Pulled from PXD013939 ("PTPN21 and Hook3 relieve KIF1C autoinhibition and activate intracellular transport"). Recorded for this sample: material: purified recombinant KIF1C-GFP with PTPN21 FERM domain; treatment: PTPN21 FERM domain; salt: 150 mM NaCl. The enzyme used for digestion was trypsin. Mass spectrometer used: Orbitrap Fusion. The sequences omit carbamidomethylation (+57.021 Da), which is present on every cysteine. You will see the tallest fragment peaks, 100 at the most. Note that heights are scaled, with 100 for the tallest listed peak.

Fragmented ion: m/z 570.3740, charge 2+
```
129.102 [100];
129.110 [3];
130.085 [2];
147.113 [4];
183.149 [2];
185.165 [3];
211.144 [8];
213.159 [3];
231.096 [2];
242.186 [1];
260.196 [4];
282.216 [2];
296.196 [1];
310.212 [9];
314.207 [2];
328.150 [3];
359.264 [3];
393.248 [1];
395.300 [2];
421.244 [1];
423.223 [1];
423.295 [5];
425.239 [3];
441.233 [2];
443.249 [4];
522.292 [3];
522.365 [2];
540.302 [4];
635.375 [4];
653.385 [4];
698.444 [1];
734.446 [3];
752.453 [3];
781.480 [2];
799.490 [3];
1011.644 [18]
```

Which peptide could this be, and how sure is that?
KLVTEPLVLK
Posterior probability: 99%

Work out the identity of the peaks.
y1 (147.113), y2 (260.196), y3 (359.264), y6 (698.444), y7 (799.490), y9 (1011.644), b2 (242.186), b7 (781.480), y1-H2O (129.102), y1-NH3 (130.085)